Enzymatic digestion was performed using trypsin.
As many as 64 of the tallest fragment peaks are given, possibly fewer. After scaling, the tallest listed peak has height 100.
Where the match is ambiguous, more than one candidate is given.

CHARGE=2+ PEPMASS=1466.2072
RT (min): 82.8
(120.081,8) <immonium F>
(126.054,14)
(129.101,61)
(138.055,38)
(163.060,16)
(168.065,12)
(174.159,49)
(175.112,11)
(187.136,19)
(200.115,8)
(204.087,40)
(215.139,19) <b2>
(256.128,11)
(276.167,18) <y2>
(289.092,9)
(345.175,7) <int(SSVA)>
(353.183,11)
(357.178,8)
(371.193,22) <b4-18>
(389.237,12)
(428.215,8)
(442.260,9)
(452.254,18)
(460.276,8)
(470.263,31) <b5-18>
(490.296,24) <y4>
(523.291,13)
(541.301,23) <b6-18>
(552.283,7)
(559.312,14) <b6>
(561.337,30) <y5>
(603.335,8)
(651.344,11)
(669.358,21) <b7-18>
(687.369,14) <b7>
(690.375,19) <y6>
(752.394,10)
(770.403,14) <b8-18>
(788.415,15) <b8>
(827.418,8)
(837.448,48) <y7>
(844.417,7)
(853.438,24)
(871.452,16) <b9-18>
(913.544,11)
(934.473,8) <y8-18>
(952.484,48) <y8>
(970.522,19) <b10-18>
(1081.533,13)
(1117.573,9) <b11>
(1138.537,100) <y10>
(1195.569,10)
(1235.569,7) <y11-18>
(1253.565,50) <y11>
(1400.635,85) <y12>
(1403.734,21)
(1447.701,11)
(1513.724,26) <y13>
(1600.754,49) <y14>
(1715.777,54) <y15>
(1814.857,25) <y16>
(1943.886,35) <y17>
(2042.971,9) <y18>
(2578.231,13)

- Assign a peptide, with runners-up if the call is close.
  TLSSVAQTTVEVDSLFDGEDFEATITR (prob. 0.99)